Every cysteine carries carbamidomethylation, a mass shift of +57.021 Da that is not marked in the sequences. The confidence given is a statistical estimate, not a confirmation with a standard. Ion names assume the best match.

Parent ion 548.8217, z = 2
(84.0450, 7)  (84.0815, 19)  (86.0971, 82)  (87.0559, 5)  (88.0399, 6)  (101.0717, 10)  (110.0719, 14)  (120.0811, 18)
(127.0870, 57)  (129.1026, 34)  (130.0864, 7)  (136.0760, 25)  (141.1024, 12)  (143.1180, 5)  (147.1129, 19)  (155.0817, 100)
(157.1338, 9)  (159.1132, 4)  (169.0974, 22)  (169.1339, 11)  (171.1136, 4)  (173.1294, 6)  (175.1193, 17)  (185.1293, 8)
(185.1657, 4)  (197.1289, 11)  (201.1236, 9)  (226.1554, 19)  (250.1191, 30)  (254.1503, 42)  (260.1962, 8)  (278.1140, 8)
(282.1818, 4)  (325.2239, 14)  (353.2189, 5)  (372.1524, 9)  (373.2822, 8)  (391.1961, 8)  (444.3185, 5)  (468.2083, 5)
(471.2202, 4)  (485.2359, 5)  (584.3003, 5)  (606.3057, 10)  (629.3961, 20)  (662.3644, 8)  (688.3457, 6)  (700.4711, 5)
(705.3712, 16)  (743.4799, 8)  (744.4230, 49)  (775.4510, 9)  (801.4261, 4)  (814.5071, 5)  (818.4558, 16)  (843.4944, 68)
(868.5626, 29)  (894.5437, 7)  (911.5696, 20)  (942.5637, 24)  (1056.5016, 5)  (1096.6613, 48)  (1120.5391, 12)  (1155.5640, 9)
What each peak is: 147.1129 [y(1)] | 260.1962 [y(2)] | 373.2822 [y(3)] | 444.3185 [y(4)] | 629.3961 [y(6)] | 744.4230 [y(7)] | 843.4944 [y(8)] | 942.5637 [y(9)] | 155.0817 [b(2)] | 254.1503 [b(3)] | 353.2189 [b(4)] | 129.1026 [y(1)-H2O] | 130.0864 [y(1)-NH3] | 127.0870 [a(2)] | 226.1554 [a(3)] | 325.2239 [a(4)] | 157.1338 [internal AL-CO] | 169.1339 [internal PV-CO] | 185.1293 [internal AL] | 197.1289 [internal PV] | 372.1524 [internal DNAA] | 84.0815 [imm K-NH3] | 86.0971 [imm L/I] | 87.0559 [imm N] | 88.0399 [imm D]
Peptide: GPVVDNAALLK
Chance of being right: 0.99
Elemental formula: C49H85N13O15; Calculated monoisotopic mass: 1095.6288 Da; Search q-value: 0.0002; Species: Enterobacter cloacae; Measured neutral mass: 1095.629 Da

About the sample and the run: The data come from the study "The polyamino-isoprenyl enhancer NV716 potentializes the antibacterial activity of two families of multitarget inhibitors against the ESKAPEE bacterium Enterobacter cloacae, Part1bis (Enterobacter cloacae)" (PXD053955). Biological source: Enterobacter cloacae. Sample details: strain: ATCC 23355; material: cell lysate; extract: streptavidin enrichment of click-labelled proteins. Protease: trypsin. Acquisition instrument: Q Exactive Plus. Where isotope peaks gave a fragment's charge, it was converted to its singly charged m/z.